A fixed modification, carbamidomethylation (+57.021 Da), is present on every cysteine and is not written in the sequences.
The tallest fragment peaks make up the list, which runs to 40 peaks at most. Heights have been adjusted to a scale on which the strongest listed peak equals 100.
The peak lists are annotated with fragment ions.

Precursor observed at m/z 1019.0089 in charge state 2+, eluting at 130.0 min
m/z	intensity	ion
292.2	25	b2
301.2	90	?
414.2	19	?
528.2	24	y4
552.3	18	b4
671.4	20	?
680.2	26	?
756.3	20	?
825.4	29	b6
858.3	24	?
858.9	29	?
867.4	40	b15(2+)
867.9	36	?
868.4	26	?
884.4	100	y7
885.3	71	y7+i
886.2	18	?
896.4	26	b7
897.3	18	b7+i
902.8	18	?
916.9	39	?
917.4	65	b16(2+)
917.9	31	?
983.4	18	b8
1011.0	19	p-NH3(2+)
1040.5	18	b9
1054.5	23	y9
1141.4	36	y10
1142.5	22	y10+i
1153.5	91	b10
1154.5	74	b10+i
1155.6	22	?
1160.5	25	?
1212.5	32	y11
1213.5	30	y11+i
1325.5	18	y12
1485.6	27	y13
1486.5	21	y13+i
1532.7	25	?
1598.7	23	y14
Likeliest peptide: KYFLCLASGIPCVSHVW (near certain, 99%)
Modifications: only the fixed ones; Monoisotopic mass: 2036.0012 Da; Explained intensity: 65%; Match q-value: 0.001; Termini: one end was not made by the enzyme; Order taken from the database: K1-Y2, P11-V13, S14-H15

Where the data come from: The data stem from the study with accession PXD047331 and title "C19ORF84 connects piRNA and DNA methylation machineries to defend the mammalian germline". This one is from Mus musculus. The peptides come from proteins digested with trypsin. The instrument in this experiment was Orbitrap Fusion Lumos; ions were fragmented by HCD. The fragment scans are low resolution (about ±0.5 m/z).